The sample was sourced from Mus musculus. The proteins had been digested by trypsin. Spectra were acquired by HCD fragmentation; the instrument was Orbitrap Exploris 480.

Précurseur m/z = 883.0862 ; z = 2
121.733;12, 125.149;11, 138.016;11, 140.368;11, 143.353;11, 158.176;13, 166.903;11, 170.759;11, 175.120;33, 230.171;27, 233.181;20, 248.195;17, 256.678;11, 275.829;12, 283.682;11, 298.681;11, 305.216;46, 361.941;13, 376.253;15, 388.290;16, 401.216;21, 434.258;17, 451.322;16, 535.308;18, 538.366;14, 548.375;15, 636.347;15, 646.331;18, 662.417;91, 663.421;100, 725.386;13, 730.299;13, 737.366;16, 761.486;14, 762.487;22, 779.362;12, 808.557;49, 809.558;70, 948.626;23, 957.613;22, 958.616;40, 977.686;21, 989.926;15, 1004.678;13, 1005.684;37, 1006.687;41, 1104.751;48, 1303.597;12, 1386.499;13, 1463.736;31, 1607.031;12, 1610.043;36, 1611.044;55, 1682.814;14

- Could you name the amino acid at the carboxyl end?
  Residue: lysine (K).

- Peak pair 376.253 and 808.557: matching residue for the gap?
  The interval measures 432.304 and matches lysine (K) with a TMTpro tag, residue mass 432.302.

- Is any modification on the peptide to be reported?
  Yes, it carries a TMTpro tag on the N-terminus, a TMTpro tag on K2 and a TMTpro tag on K8.

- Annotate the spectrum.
  305.216 cleaved tag, 376.253 b1, 451.322 y1, 662.417 y3, 761.486 y4, 808.557 b2, 957.613 y6, 1004.678 b4

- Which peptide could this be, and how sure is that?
  [TMTpro]-AK[TMTpro]PVVPNK[TMTpro] - probable, 95%

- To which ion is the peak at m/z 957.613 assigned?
  m/z 957.613 = y6; the last 6 residues (PVVPNK), charge 1+.

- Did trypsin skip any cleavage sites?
  Missed sites: 0.

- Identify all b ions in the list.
  b1, b2 and b4.